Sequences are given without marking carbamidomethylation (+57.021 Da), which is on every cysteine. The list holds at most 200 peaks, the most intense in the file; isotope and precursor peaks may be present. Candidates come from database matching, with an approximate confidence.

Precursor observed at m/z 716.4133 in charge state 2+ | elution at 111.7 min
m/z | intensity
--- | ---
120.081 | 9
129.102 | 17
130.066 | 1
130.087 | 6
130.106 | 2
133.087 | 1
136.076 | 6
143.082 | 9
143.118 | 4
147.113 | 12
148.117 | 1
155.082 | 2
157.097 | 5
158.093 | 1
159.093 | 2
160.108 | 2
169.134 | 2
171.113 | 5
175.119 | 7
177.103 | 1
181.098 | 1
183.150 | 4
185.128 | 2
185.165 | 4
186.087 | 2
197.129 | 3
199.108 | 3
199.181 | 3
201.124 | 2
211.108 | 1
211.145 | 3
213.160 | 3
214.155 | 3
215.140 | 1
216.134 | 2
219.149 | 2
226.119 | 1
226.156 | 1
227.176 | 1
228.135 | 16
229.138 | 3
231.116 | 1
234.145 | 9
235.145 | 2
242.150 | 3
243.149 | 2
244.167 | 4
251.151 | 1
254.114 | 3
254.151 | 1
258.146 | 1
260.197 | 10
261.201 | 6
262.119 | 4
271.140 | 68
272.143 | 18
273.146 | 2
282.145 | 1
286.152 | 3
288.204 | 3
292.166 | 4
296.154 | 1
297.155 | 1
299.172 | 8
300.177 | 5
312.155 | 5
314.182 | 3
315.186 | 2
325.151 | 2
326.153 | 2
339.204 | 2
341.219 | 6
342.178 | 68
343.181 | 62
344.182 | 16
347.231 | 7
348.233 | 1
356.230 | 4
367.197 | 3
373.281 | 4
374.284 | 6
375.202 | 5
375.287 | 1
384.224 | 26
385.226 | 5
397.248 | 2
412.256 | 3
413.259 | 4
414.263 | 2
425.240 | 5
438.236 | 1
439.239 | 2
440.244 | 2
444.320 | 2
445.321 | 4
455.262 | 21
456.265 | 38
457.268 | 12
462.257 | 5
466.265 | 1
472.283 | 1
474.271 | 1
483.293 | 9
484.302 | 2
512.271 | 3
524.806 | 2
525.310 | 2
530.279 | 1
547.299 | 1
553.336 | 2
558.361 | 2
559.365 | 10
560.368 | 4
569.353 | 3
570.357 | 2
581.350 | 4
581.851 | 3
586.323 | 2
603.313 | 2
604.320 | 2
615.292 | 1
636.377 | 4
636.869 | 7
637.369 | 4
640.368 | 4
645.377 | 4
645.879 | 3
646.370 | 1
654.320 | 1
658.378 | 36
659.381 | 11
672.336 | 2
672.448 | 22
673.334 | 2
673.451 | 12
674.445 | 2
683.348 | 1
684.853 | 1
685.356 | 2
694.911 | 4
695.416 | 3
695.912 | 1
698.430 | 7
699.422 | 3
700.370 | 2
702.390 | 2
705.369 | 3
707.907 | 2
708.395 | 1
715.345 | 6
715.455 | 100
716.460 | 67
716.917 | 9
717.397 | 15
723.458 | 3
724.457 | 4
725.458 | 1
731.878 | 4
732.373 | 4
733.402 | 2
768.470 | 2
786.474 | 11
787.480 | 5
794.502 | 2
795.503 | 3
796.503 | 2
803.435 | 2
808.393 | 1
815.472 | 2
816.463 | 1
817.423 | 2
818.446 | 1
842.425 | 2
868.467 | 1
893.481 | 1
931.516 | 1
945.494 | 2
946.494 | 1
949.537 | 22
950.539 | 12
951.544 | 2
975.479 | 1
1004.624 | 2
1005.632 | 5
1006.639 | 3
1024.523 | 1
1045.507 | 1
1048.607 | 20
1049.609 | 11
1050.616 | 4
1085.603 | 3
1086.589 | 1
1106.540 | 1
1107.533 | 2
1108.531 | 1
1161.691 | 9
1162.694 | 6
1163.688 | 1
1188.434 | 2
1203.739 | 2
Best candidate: [Carbamyl]-VQIVYKPVDLSK
Reliability: 99%
Other candidates: n/a
Molecular formula: C66H110N16O19; Calculated monoisotopic mass: 1430.8133 Da; Precursor mass error: -0.9 ppm; Share of listed intensity explained: 37%; Protein match: Microtubule-associated protein tau (MAPT, P10636); Residues: 623-634; Neutral mass: 1430.812 Da; Residues whose order the peaks leave open: P7-V8
Peaks accounted for:
  271.140 b2
  658.378 y6
  384.224 b3
  949.537 y8
  1048.607 y9
  272.143 b2 M+1
  129.102 y1-H2O
  147.113 y1
  950.539 y8 M+1
  659.381 y6 M+1
  1049.609 y9 M+1
  786.474 y7
  1161.691 y10
  234.145 y2
  483.293 b4
  143.082 b1
  347.231 y3
  636.869 y11-NH3^2
  136.076 Imm-Y
  341.219 int QIV
  130.087 y1-NH3
  1162.694 y10 M+1
  312.155 int PVD
  385.226 b3 M+1
  462.257 y4
  787.480 y7 M+1
  425.240 int PVDL
  640.368 y6-H2O
  637.369 y11-NH3^2 M+1
  292.166 int YK
  636.377 y11-H2O^2
  356.230 a3
  581.350 y10^2
  645.377 y11^2
  1050.616 y9 M+2
  185.165 int IV-CO
  242.150 int QI
  254.114 b2-NH3
  214.155 int QI-CO
  197.129 int PV
  512.271 int PVDLS
  367.197 b3-NH3
  581.851 y10^2 M+1
  213.160 int IV
  645.879 y11^2 M+1
  1085.603 b9
  524.806 y9^2
  951.544 y8 M+2
  169.134 int PV-CO
  201.124 int LS
  273.146 b2 M+2
  130.106 y1-H2O M+1
  243.149 a2
  216.134 y2-H2O
  768.470 y7-H2O
  707.907 precursor-NH3^2
  525.310 y9^2 M+1
  226.156 int KP
  348.233 y3 M+1
  148.117 y1 M+1
  466.265 b4-NH3
  1163.688 y10 M+2

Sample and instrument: Sample: Homo sapiens. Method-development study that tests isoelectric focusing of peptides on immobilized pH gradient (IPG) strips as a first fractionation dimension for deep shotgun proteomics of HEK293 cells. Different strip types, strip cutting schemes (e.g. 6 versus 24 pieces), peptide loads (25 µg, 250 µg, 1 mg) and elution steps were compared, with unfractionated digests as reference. Conditions of this sample: run type: fraction series; strain: HEK293; material: cells; dose: 250 µg peptide; fraction: 05. The fragments were produced by HCD.